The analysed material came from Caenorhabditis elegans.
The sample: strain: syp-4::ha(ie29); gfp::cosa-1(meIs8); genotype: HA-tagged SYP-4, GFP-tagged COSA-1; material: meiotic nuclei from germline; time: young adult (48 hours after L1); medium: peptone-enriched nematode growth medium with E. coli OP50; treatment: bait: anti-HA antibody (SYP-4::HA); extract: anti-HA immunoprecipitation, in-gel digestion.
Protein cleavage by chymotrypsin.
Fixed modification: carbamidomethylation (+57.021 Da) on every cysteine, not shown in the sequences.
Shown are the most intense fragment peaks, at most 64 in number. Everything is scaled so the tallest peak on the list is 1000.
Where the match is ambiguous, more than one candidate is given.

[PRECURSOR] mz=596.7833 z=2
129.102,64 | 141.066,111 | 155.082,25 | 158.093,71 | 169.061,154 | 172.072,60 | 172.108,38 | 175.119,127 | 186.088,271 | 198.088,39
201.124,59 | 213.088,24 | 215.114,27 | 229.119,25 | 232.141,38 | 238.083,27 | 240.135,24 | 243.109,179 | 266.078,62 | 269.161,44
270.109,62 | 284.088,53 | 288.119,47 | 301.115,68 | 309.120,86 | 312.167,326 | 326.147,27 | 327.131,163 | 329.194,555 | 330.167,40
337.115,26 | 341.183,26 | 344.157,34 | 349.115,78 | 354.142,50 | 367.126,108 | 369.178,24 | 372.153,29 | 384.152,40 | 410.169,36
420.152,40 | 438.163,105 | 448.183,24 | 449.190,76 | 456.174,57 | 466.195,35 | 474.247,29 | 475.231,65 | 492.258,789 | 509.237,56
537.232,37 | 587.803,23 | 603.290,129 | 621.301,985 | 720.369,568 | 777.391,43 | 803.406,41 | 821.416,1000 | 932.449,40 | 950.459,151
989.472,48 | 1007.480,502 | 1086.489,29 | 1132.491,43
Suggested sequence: ANGETVEYPGR (prob. 99%)
Modified residues: none
Chemical formula: C50H77N15O19
Monoisotopic mass: 1191.5520 Da
Precursor mass error: +0.0 ppm
Share of listed intensity explained: 81%
Protein's organism: Caenorhabditis elegans
Neutral mass: 1191.552 Da
Order taken from the database: A1-N2
Peak identities:
129.102,64 "?" | 141.066,111 "?" | 155.082,25 "int PG" | 158.093,71 "a2" | 169.061,154 "b2-NH3" | 172.072,60 "int NG" | 172.108,38 "?" | 175.119,127 "y1" | 186.088,271 "b2" | 198.088,39 "?"
201.124,59 "int TV" | 213.088,24 "?" | 215.114,27 "a3" | 229.119,25 "int VE" | 232.141,38 "y2" | 238.083,27 "?" | 240.135,24 "?" | 243.109,179 "b3" | 266.078,62 "?" | 269.161,44 "?"
270.109,62 "int GET-H2O" | 284.088,53 "?" | 288.119,47 "int GET" | 301.115,68 "int NGE" | 309.120,86 "?" | 312.167,326 "y3-NH3" | 326.147,27 "?" | 327.131,163 "?" | 329.194,555 "y3" | 330.167,40 "int ETV"
337.115,26 "?" | 341.183,26 "?" | 344.157,34 "a4" | 349.115,78 "?" | 354.142,50 "b4-H2O" | 367.126,108 "?" | 369.178,24 "?" | 372.153,29 "b4" | 384.152,40 "?" | 410.169,36 "?"
420.152,40 "?" | 438.163,105 "?" | 448.183,24 "?" | 449.190,76 "?" | 456.174,57 "b5-NH3" | 466.195,35 "?" | 474.247,29 "y4-H2O" | 475.231,65 "y4-NH3" | 492.258,789 "y4" | 509.237,56 "?"
537.232,37 "?" | 587.803,23 "?" | 603.290,129 "y5-H2O" | 621.301,985 "y5" | 720.369,568 "y6" | 777.391,43 "?" | 803.406,41 "y7-H2O" | 821.416,1000 "y7" | 932.449,40 "y8-H2O" | 950.459,151 "y8"
989.472,48 "y9-H2O" | 1007.480,502 "y9" | 1086.489,29 "?" | 1132.491,43 "?"